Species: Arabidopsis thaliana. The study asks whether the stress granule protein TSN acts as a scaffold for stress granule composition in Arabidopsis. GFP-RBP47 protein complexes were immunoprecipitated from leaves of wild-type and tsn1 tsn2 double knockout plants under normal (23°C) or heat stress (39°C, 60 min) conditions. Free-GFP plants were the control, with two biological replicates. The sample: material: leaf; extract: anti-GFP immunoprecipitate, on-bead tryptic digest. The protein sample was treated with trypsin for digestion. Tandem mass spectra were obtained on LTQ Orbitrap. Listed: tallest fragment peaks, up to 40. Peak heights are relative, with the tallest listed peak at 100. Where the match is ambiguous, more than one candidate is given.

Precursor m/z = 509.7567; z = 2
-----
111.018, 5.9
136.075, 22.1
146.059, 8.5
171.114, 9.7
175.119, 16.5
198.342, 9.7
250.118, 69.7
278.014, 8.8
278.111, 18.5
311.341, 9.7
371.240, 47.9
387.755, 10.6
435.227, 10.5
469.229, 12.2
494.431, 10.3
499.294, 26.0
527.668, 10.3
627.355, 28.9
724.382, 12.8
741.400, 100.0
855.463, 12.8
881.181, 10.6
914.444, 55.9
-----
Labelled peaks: 175.12 y1 +R, 371.24 y3 +PV, 499.29 y4 +Q, 627.36 y5 +Q, 741.40 y6 +N, 278.11 b2 +NY, 724.38 y6-NH3, 250.12 a2, 136.08 Imm-Y
Candidate sequences:
  NYNQQPVR | high, 99%
Modified residues: none | Calculated mass: 1017.4992 Da | Error: -0.3 ppm | Bonds covered: 5 of 7 | Order taken from the database: N1-Y2, P6-V7